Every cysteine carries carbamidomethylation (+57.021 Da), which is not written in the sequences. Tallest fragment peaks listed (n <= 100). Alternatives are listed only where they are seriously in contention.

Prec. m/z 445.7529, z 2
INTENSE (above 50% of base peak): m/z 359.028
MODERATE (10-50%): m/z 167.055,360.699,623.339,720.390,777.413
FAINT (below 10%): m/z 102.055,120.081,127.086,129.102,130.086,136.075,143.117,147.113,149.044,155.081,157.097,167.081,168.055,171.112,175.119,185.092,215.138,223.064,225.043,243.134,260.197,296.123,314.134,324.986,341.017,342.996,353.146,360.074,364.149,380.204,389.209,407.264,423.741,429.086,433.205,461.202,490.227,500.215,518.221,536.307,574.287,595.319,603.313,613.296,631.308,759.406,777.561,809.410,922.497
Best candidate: IGPSEFLK
Reliability: 99%
Other candidates: n/a
Chemical formula: C42H67N9O12
Calculated monoisotopic mass: 889.4909 Da
Mass error: +0.4 ppm
Share of listed intensity explained: 51%
Bonds covered: 7 of 7
Measured neutral mass: 889.491 Da
Peak labels:
| m/z | ion |
|---|---|
| 102.055 | Imm-E |
| 120.081 | Imm-F |
| 127.086 | GP-CO internal |
| 129.102 | y1-H2O |
| 130.086 | y1-NH3 |
| 143.117 | a2 |
| 147.113 | y1 |
| 155.081 | GP internal |
| 157.097 | PS-CO internal |
| 167.081 | PS-H2O internal |
| 171.112 | b2 |
| 185.092 | PS internal |
| 260.197 | y2 |
| 296.123 | PSE-H2O internal |
| 314.134 | PSE internal |
| 360.699 | y6^2+ |
| 364.149 | SEF internal |
| 380.204 | y7-H2O^2+ |
| 389.209 | y7^2+ |
| 407.264 | y3 |
| 461.202 | PSEF internal |
| 536.307 | y4 |
| 574.287 | PSEFL internal |
| 603.313 | a6 |
| 613.296 | b6-H2O |
| 623.339 | y5 |
| 631.308 | b6 |
| 720.390 | y6 |
| 759.406 | y7-H2O |
| 777.413 | y7 |

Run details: Species sampled: Marchantia polymorpha. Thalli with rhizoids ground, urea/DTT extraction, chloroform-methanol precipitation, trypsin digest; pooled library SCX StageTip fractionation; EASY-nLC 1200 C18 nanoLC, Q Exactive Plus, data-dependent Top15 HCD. The sample: run type: fraction series; material: thallus with rhizoids; pooled conditions: Tak-1, Tak-2, Mpfer-1, Mpmri-1; extract: strong cation exchange fractionation; fraction: SCX fraction 8. Digestion: trypsin. Mass spectrometer: Q Exactive Plus. Fragmentation method: HCD.